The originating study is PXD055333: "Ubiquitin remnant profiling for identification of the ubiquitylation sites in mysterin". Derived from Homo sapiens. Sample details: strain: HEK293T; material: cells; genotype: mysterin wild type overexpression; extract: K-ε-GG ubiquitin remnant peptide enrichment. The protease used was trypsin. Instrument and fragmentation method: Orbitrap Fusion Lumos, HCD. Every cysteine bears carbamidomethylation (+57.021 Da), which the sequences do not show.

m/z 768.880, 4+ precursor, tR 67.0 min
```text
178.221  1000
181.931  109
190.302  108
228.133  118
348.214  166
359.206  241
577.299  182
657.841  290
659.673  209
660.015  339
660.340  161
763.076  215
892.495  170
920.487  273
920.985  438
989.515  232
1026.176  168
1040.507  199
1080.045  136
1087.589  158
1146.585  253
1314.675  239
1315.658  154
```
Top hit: QEIQEGQINIAMASASSPASSGGSGK(+114.04)LPSR
Estimated confidence: 60%
Peak annotations:
| m/z | ion |
|---|---|
| 359.206 | y3 |
| 1146.585 | y11 |
| 1314.675 | y13 |
| 657.841 | y13²⁺ |
| 1040.507 | b9 |
| 228.133 | y4-NH3²⁺ |